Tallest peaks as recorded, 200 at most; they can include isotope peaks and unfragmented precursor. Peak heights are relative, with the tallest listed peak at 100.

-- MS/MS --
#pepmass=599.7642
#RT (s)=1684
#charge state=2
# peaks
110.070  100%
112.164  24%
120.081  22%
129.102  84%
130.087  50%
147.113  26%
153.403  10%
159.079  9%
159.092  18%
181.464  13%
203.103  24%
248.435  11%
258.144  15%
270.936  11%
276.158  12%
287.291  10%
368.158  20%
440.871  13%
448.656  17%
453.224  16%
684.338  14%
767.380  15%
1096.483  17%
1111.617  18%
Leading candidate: TEHM[Oxidation]FFNEK
Reliability: 99%
Modified residues: oxidation on M4 | Formula: C53H75N13O17S | Calculated monoisotopic mass: 1197.5125 Da | Share of listed intensity explained: 65% | Backbone bonds with an ion: 4 of 8 | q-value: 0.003 | Neutral mass: 1197.514 Da
Peak annotations: immonium H (110.07), immonium F (120.08), y1-H2O (129.10), y1-NH3 (130.09), y1 (147.11), a2 (203.10), y2-H2O (258.14), y2 (276.16), b3 (368.16), y5 (684.34)

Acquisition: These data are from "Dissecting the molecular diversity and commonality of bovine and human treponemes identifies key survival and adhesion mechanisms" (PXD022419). Experimental condition: organism: Treponema pedis; material: cell pellet. Proteolysis was carried out with trypsin. These spectra were measured on Q Exactive.